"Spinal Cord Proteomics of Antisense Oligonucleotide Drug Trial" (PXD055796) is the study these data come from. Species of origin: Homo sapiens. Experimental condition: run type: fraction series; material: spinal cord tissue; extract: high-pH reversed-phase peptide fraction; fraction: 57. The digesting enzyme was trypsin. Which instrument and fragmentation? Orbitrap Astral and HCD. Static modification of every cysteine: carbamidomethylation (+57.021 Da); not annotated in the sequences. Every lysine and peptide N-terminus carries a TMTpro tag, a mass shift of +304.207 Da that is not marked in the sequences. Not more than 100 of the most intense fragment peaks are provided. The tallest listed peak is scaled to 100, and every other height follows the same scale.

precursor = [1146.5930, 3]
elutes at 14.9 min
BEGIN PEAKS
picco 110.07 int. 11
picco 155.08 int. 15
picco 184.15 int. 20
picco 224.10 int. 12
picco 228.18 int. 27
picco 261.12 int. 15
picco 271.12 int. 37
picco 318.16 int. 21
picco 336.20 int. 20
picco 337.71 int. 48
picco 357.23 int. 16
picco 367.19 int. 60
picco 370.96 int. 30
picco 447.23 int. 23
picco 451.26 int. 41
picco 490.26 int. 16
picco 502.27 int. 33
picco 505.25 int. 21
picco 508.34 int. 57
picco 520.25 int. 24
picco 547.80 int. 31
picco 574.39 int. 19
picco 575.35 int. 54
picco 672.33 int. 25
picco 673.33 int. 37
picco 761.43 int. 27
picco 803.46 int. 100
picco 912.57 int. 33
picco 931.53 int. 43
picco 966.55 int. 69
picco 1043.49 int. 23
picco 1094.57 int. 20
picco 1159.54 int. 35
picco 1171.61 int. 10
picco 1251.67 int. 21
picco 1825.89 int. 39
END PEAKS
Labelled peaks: [(336.20, "y3²⁺"), (508.34, "y2"), (547.80, "y6²⁺"), (575.35, "b3"), (803.46, "b5"), (931.53, "y5"), (1094.57, "y6"), (1825.89, "b15-NH3")]
Proposed peptide: VGNVEYFGLGNSPGFPLQYYPYYGK (probable, 90%)
Molecular formula: C153[13C]14H235N31[15N]4O43 | Monoisotopic mass: 3436.7629 Da | Precursor error: -1.7 ppm | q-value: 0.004 | Protein match: Sodium/potassium-transporting ATPase subunit beta-1 (ATP1B1, P05026) | Species: Homo sapiens | Precursor neutral mass: 3436.757 Da